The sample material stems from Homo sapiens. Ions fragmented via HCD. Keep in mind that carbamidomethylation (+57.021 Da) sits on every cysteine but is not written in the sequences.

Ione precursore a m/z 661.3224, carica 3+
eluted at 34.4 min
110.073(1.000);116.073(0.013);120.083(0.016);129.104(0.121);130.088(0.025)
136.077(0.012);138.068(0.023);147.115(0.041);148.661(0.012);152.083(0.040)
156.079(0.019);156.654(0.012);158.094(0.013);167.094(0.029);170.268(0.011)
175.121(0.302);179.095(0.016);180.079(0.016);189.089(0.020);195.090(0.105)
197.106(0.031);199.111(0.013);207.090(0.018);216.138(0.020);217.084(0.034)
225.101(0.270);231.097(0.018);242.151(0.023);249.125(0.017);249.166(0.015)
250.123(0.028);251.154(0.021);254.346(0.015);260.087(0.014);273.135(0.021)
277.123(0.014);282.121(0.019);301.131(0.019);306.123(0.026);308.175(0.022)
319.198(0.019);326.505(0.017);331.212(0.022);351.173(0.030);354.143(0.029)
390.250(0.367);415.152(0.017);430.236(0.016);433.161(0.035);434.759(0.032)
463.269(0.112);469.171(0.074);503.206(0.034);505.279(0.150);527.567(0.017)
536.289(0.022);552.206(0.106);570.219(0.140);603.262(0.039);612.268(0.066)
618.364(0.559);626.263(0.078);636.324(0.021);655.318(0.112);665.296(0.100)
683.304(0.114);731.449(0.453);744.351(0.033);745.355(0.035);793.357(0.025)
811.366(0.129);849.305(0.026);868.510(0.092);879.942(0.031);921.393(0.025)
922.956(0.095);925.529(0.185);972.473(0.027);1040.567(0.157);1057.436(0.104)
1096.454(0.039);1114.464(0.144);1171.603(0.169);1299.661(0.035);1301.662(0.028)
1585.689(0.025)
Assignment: HSEDTLQMDGHILDSKR
Probability: 99%
Lower-ranked matches: -
Modifications: none
Theoretical neutral mass: 1980.9323 Da
Mass error: +6.6 ppm
Precursor neutral mass: 1980.945 Da
Order taken from the database: S15-K16
Ions assigned:
110.07	imm. H
158.09	y1-NH3
167.09	int(GH-CO)
175.12	y1
189.09	int(SE-CO)
195.09	int(GH)
197.11	a2
207.09	b2-H2O
216.14	int(SK)
217.08	int(SE)
225.10	b2
242.15	int(LQ)
251.15	int(HI)
308.18	int(GHI)
354.14	b3
390.25	y3
433.16	int(SEDT)
434.76	y7^2
463.27	y8^2
469.17	b4
505.28	y4
552.21	b5-H2O
570.22	b5
618.36	y5
626.26	b11^2
655.32	prec-H2O^3
665.30	b6-H2O
683.30	b6
731.45	y6
793.36	b7-H2O
811.37	b7
868.51	y7
922.96	y16^2
925.53	y8
1040.57	y9
1057.44	b9
1096.45	b10-H2O
1114.46	b10
1171.60	y10
1299.66	y11